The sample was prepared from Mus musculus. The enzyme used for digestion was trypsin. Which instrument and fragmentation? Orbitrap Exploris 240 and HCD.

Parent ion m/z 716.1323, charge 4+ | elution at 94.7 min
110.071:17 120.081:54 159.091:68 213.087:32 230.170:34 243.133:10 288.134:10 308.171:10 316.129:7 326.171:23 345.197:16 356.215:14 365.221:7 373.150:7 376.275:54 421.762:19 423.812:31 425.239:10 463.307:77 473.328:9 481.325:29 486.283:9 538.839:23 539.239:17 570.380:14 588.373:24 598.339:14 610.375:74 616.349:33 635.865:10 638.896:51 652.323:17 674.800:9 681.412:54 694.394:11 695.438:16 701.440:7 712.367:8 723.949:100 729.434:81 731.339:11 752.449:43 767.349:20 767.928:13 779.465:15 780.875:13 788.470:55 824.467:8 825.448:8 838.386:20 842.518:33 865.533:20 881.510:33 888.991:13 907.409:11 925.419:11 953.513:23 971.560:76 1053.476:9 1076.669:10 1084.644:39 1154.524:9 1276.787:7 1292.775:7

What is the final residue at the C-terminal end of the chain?
Residue: lysine (K).

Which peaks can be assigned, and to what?
376.275 is y1 +K(tmt); 463.307 is y2 +S; 610.375 is y3 +F; 681.412 is y4 +A; 752.449 is y5 +A; 865.533 is y6 +L; 308.171 is b3 +GIH; 539.239 is b5 +C(cam)A; 652.323 is b6 +I; 767.349 is b7 +D; 838.386 is b8 +A; 925.419 is b9 +S; 1053.476 is b10 +Q; 1154.524 is b11 +T; 907.409 is b9-H2O; 674.800 is b13-H2O++; 731.339 is b14-H2O++; 780.875 is b15-H2O++; 326.171 is internal PDI; 425.239 is internal PDIV; 110.071 is Imm-H; 120.081 is Imm-F; 230.170 is tag ion

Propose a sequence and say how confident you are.
1) GIHC(cam)AIDASQTPDIVFASILAAFSK(tmt) 99%